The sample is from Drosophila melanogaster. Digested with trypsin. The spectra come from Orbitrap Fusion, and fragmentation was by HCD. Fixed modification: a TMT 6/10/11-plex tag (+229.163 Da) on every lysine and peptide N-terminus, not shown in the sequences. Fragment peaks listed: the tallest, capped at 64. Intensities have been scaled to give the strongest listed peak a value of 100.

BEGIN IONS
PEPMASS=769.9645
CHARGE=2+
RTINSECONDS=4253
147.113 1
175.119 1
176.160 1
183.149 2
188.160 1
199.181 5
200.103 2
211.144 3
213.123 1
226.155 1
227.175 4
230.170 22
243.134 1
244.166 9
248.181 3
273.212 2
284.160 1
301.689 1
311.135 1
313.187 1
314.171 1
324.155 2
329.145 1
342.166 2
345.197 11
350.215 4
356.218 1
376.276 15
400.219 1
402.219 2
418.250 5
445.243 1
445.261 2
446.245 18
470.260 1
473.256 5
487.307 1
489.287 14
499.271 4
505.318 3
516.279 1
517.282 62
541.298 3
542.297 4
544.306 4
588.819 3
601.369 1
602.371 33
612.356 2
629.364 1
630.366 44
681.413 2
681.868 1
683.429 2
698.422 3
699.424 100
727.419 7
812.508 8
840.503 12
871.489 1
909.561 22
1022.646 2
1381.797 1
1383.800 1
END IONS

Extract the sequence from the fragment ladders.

At charge 2+, a precursor m/z of 769.9645 gives a neutral mass of 1537.914 Da.

y series, C-terminal residue first, counted from water plus a proton (19.018):
y1 376.276: +357.258 = K(+229.16)
y2 505.318: +129.042 = E
y3 602.371: +97.053 = P
y4 699.424: +97.053 = P
y5 812.508: +113.084 = L/I
y6 909.561: +97.053 = P
y7 1022.646: +113.085 = L/I
End of the y ladder to MH+: 516.28 = a gap that could be T + W, after taking off the terminal +229.16

Here is the b series, read from the N-terminus and starting from a proton (1.007):
b1 345.197: +344.190 = D with the terminal +229.16
b2 446.245: +101.048 = T
b3 517.282: +71.037 = A
b4 630.366: +113.084 = L/I
b5 727.419: +97.053 = P
b6 840.503: +113.084 = L/I

The matched peptide is DTAIPLPPEK, calculated mass 1537.912 Da. The steps do not tell L from I, so the letters chosen there are not shown by the ladders.

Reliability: 0.99
Labelled peaks: 699.424 = y4; 517.282 = b3; 630.366 = b4; 602.371 = y3; 230.170 = cleaved tag; 909.561 = y6; 446.245 = b2; 376.276 = y1; 489.287 = a3; 840.503 = b6; 345.197 = b1; 812.508 = y5; 727.419 = b5; 418.250 = a2; 499.271 = b3-18; 505.318 = y2; 211.144 = internal IP; 324.155 = internal PPE; 183.149 = internal IP-28; 612.356 = b4-18; 681.413 = y4-18; 1022.646 = y7; 487.307 = y2-18